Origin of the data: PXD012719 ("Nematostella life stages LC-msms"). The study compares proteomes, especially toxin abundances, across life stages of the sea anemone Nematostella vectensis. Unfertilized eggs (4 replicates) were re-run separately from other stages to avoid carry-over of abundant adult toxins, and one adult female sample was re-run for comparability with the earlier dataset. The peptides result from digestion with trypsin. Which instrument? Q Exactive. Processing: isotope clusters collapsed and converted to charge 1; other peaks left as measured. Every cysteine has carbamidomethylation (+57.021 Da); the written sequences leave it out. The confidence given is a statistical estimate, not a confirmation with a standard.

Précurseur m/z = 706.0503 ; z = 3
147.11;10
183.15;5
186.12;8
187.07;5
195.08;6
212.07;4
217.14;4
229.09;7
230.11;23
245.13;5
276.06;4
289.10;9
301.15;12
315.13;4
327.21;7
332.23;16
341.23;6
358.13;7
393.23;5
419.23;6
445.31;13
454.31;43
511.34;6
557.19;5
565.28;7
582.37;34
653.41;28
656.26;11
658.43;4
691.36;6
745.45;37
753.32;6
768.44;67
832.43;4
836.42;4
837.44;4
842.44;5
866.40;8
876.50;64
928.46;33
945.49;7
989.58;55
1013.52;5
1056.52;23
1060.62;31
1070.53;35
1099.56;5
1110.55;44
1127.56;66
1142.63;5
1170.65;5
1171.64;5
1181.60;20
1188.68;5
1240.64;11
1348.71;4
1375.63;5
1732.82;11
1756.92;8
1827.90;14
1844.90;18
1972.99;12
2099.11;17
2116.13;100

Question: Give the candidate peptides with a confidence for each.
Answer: RLAIGAADCQALMSNVIGKK [0.99]

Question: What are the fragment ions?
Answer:
ion	m/z
y1	147.11
y3	332.23
y4	445.31
y6	658.43
y7	745.45
y8	876.50
y9	989.58
y10	1060.62
y11	1188.68
y12	1348.71
b3	341.23
b5	511.34
b6	582.37
b7	653.41
b7^2+	327.21
b8	768.44
b9	928.46
b10	1056.52
b11	1127.56
b12	1240.64
b16^2+	836.42
y11-NH3	1171.64
a11	1099.56
precursor	2116.13
int GK	186.12
int AD	187.07
int DC	276.06
int CQ	289.10
int SNV	301.15
int GAAD	315.13

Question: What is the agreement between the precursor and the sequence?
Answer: The computed m/z is 706.0504; the error is therefore -0.1 ppm.

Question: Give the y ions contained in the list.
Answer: y1, y3, y4, y6, y7, y8, y9, y10, y11 and y12.

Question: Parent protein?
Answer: Alpha-mannosidase (NEMVEDRAFT_v1g244860, A7SFA1), residues 434 to 453.

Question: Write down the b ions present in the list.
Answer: b3, b5, b6, b7, b8, b9, b10, b11, b12 and b16.